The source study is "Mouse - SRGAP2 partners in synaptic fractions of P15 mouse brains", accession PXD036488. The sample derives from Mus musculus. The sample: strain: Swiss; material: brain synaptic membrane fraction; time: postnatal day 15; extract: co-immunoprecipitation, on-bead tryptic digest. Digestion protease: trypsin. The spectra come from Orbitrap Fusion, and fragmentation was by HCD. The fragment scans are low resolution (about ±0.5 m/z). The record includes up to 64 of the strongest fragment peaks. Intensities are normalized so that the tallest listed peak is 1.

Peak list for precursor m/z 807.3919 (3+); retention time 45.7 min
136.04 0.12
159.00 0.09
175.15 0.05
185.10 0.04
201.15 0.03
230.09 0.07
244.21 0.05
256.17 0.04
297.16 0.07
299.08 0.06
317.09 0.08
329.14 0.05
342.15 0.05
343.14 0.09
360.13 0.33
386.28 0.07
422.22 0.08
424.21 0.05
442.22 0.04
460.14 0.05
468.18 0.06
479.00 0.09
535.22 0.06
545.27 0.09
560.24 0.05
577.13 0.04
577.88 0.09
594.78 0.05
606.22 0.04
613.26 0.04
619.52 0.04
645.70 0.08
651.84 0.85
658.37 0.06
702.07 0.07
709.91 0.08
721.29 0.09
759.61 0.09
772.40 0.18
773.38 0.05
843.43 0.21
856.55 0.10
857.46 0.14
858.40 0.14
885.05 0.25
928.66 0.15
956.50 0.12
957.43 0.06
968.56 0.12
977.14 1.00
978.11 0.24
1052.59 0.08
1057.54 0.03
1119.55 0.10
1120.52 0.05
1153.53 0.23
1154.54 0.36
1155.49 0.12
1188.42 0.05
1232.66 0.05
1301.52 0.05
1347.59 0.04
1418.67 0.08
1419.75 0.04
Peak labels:
y1	175.15
y4	545.27
y5	658.37
y6	772.40
y7	843.43
y7++	422.22
y8	956.50
y8++	479.00
y9	1119.55
y9++	560.24
y10	1232.66
y11	1347.59
y12	1418.67
y12++	709.91
y13++	759.61
y15++	856.55
y16++	885.05
y17++	928.66
y18++	977.14
y19++	1052.59
b2	159.00
b3	230.09
b4	317.09
b5	468.18
b13	1188.42
b13++	594.78
b14	1301.52
b4-H2O	299.08
imm. Y	136.04
y6 iso1	773.38
y8 iso1	957.43
y9 iso1	1120.52
y12 iso1	1419.75
Assignment: TGASC(triox)PSGGHVADIYLANINKQR (prob. 90%)
Mods: trioxidation on C5 | Calculated monoisotopic mass: 2419.1550 Da